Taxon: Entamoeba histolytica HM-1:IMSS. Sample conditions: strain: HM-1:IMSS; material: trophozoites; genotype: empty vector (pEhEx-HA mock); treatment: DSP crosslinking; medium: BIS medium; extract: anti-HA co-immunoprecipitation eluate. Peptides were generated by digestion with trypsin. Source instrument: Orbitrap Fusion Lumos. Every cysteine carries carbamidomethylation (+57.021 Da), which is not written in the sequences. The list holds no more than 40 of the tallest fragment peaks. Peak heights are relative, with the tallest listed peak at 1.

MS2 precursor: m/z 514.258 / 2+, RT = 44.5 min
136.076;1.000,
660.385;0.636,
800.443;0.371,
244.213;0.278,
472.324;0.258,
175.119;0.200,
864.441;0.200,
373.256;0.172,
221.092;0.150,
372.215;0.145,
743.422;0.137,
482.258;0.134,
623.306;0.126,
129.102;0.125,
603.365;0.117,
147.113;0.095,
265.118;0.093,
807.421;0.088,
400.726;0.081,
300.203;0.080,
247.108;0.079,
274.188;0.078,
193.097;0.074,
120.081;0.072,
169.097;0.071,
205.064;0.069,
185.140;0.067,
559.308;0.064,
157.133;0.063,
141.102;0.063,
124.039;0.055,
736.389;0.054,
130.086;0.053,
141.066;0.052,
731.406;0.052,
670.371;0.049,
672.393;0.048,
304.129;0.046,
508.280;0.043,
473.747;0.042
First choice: YGM[+15.9949]GMVVVR
Confidence: almost certain
Molecular formula: C44H74N12O12S2; Theoretical neutral mass: 1026.4991 Da; Cleavages seen: 8 of 8; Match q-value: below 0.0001; Source protein: Malate dehydrogenase, putative (EHI_165350, C4M213); Protein positions: 111-119; Taxon: Entamoeba histolytica; Precursor neutral mass: 1026.501 Da; Order not shown by the fragments: none
Ion assignments: {"Imm-Y": 136.076, "y(1)": 175.119, "a(2)": 193.097, "internal-GM[+15.9949]": 205.064, "b(2)": 221.092, "y(2)": 274.188, "b(3)-CH4SO": 304.129, "y(3)": 373.256, "y(4)": 472.324, "precursor-CH4SO++": 482.258, "y(5)": 603.365, "y(6)": 660.385, "y(7)-CH4SO": 743.422, "y(8)-CH4SO": 800.443, "y(7)": 807.421, "y(8)": 864.441}